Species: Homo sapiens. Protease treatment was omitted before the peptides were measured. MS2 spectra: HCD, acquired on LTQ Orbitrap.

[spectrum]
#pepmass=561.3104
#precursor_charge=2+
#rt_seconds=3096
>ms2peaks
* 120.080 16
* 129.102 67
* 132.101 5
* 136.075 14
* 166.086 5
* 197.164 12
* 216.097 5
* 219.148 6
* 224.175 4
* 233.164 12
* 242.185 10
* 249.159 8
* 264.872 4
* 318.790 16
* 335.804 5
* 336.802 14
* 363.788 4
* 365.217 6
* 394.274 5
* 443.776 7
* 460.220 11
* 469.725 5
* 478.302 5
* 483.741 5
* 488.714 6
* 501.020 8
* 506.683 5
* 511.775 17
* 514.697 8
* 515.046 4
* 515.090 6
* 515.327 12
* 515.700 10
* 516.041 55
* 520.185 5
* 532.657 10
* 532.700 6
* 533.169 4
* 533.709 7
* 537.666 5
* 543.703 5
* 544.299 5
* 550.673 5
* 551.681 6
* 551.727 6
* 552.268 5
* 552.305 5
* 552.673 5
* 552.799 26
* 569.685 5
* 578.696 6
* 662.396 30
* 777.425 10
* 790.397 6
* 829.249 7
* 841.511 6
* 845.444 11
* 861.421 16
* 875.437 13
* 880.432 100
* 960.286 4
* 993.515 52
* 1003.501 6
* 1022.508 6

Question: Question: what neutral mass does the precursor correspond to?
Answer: Subtract 1.00728 from the m/z and multiply the result by 2: 1120.606 Da.

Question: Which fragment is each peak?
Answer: 515.327 = y5, 662.396 = y6, 777.425 = y7, 880.432 = y8, 993.515 = y9, 242.185 = b2, 460.220 = b4, 224.175 = b2-H2O, 552.305 = prec-H2O²⁺, 552.799 = prec-NH3²⁺, 120.080 = imm. F

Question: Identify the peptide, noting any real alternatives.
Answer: KICDFGLARV 0.99

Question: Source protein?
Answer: Serine/threonine-protein kinase NLK (NLK, Q9UBE8), residues 279 to 288 (other genes whose proteins hold it: 1).

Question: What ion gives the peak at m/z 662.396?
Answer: m/z 662.396 = y6; the last 6 residues (FGLARV), charge 1+.

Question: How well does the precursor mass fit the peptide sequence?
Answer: Calculated m/z 561.3104 implies an error of 0.0 ppm.